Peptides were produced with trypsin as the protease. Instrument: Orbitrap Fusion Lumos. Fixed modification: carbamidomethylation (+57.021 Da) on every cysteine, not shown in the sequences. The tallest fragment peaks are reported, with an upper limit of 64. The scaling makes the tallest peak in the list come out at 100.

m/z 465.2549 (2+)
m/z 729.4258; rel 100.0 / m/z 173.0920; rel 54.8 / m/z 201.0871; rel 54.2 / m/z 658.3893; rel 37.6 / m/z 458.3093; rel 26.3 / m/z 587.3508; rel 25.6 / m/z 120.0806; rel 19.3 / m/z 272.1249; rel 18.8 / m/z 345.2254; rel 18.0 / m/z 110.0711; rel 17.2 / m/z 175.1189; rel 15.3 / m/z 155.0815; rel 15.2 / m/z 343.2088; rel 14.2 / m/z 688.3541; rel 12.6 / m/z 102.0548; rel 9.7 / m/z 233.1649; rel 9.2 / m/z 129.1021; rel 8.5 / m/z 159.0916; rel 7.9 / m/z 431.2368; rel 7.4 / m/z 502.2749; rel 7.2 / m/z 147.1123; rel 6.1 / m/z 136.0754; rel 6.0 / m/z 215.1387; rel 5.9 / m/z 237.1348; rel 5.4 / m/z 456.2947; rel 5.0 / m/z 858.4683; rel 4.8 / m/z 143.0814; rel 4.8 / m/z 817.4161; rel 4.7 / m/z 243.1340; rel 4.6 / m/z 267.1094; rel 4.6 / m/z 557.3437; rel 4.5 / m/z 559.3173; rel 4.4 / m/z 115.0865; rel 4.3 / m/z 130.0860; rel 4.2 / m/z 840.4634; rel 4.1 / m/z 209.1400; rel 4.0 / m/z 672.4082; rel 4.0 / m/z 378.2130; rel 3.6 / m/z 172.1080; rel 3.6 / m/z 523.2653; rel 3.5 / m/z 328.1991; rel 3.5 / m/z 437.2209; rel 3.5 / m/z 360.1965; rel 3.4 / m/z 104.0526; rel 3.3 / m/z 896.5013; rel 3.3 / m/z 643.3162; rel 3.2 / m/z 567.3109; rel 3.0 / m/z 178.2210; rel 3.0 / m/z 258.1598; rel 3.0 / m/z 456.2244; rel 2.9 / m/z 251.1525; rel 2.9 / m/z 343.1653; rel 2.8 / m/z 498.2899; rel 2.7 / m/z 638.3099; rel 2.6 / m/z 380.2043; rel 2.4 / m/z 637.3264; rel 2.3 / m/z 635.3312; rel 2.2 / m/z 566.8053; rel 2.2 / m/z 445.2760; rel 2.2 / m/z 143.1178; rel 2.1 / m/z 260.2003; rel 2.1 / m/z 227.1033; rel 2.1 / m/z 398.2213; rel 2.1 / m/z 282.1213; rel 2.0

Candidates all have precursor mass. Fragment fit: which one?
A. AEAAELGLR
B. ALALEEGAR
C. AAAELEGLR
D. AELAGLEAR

A
Totals of matched b and y ions: 10 for A, 3 for B, 6 for C and 4 for D.

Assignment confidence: 99%
Explained peaks: 102.05 imm(E), 115.09 int(AA-CO), 143.08 int(AA), 173.09 a2, 175.12 y1, 201.09 b2, 215.14 int(EL-CO), 243.13 int(EL), 272.12 b3, 328.20 y3-NH3, 343.17 b4, 345.23 y3, 458.31 y4, 587.35 y5, 658.39 y6, 729.43 y7, 840.46 y8-H2O, 858.47 y8
Apparently also in the isolation window: FIHVSHLNANIK, charge 3, m/z 464.93; its peaks: 147.11 y1, 398.22 b3, 445.28 y4, 559.32 y5, 672.41 y6, 896.50 y8